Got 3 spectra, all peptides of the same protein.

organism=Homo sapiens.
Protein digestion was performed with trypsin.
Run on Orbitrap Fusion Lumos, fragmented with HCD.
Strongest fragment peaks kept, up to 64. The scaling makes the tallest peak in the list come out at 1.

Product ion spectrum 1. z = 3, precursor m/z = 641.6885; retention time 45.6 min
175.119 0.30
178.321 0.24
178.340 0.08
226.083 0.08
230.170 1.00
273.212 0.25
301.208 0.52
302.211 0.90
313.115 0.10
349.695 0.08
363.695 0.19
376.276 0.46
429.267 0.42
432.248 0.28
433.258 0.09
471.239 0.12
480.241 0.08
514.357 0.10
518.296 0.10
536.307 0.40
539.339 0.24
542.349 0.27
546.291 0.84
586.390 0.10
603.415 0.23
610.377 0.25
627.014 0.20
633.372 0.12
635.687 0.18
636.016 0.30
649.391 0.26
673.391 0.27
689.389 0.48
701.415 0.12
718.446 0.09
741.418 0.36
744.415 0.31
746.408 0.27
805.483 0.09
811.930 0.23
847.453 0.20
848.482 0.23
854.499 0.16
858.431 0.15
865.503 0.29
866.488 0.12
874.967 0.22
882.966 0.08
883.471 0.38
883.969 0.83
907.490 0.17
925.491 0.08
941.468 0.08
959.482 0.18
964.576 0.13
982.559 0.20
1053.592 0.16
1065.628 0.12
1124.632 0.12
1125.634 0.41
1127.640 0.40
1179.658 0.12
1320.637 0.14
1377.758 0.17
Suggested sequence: (+229.16)-AMNPTNTVFDAK(+229.16)R (confident)
Fragment matches: 230.170 [tag ion], 302.211 [y3^2], 546.291 [b3], 301.208 [b1], 689.389 [y10^2], 636.016 [prec-NH3^3], 175.119 [y1], 865.503 [y5], 432.248 [b2], 746.408 [y11^2], 273.212 [a1], 811.930 [y12^2], 603.415 [y3], 848.482 [y5-NH3], 874.967 [b12^2], 959.482 [b7], 635.687 [prec-H2O^3], 1377.758 [y10], 858.431 [b6], 1320.637 [b10], 964.576 [y6], 1179.658 [y8], 1065.628 [y7], 701.415 [y4-NH3], 518.296 [a3], 586.390 [y3-NH3], 718.446 [y4], 433.258 [y5^2], 941.468 [b7-H2O]

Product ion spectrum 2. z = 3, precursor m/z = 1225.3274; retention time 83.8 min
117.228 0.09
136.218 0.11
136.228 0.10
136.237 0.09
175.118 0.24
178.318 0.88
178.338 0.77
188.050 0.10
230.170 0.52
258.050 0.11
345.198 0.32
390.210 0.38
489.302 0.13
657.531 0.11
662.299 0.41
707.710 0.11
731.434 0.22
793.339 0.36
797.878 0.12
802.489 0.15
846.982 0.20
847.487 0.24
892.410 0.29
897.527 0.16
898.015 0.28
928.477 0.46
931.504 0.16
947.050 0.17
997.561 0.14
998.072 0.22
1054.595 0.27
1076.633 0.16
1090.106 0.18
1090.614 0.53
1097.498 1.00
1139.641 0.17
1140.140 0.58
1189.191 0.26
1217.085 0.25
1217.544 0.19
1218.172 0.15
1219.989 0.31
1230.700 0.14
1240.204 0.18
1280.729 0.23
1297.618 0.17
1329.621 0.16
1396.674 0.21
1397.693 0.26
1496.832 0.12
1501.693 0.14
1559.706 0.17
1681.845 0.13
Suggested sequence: MK(+229.16)EIAEAYLGK(+229.16)TVTNAVVTVPAYFNDSQR (confident)
Fragment matches: 1097.498 [y9], 230.170 [tag ion], 390.210 [y3], 1054.595 [b15^2], 1189.191 [b18^2], 175.118 [y1], 847.487 [b11^2 iso1], 1280.729 [b20-NH3^2], 998.072 [b14^2 iso1], 731.434 [b4], 1396.674 [y12], 846.982 [b11^2], 1090.106 [b16^2], 1297.618 [y11], 1139.641 [b17^2], 947.050 [b13^2], 897.527 [b12^2], 931.504 [b6], 1230.700 [b19-H2O^2], 997.561 [b14^2], 489.302 [b2]

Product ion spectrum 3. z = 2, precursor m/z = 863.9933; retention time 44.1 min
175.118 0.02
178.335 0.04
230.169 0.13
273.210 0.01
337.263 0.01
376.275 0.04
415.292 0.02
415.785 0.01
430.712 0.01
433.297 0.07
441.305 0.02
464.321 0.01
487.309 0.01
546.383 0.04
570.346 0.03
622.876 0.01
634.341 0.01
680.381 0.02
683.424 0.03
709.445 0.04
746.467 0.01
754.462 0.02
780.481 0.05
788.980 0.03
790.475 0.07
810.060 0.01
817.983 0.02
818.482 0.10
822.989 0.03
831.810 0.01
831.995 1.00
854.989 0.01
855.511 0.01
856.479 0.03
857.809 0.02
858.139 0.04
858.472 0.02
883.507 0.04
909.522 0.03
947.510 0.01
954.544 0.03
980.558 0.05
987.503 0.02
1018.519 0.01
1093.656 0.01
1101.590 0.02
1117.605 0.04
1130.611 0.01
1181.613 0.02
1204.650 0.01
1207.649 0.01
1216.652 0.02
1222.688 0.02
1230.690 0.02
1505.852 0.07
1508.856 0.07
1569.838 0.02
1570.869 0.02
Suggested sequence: M(+15.99)K(+229.16)EIAEAYLGK(+229.16) (confident)
Fragment matches: 831.995 [prec-CH4SO^2], 230.169 [tag ion], 433.297 [y2], 790.475 [y10^2], 980.558 [y7], 780.481 [y5], 883.507 [b6-CH4SO], 546.383 [y3], 376.275 [y1], 709.445 [y4], 1117.605 [b8-CH4SO], 570.346 [b3-CH4SO], 909.522 [y6], 954.544 [b7-CH4SO], 1222.688 [y9], 754.462 [b5-CH4SO], 1230.690 [b9-CH4SO], 441.305 [b2-CH4SO], 1181.613 [b8], 854.989 [prec-H2O^2], 1093.656 [y8], 634.341 [b3], 947.510 [b6]

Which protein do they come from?
Heat shock cognate 71 kDa protein (HSPA8, P11142).

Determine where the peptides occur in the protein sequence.
AMNPTNTVFDAKR (60-72), MKEIAEAYLGK (127-137), MKEIAEAYLGKTVTNAVVTVPAYFNDSQR (127-155).

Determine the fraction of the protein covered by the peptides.
42 of 646 residues, which is 7%.